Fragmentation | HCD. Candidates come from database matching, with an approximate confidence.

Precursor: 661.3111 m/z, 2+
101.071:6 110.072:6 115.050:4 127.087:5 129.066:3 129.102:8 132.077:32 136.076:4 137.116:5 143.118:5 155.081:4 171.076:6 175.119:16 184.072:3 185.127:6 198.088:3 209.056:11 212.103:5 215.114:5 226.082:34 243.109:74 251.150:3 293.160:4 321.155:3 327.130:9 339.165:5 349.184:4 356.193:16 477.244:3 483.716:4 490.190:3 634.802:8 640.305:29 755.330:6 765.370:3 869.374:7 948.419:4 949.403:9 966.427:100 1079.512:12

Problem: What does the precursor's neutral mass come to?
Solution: Result 1320.608 Da; calc: (m/z − 1.00728) × 2.

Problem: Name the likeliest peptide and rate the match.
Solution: {"NQIPNDYQSSR": "very high"}

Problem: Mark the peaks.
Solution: 966.43 -> y8; 243.11 -> b2; 226.08 -> b2-NH3; 640.31 -> y5; 175.12 -> y1; 356.19 -> b3; 1079.51 -> y9; 327.13 -> internal-PND; 949.40 -> y8-NH3; 869.37 -> y7; 101.07 -> Imm-Q; 755.33 -> y6; 215.11 -> a2; 339.17 -> b3-NH3; 212.10 -> internal-PN; 136.08 -> Imm-Y; 349.18 -> y3; 483.72 -> y8++; 948.42 -> y8-H2O; 477.24 -> y4; 490.19 -> internal-PNDY

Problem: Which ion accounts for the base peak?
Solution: The ion y8 gives the peak at m/z 966.427; it corresponds to the last 8 residues (PNDYQSSR), charge 1+.

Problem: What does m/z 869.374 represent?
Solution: The annotation at m/z 869.374 is y7, which stands for the last 7 residues (NDYQSSR), charge 1+.

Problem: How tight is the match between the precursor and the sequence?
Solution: We calculate m/z 661.3102, so the error is +1.4 ppm.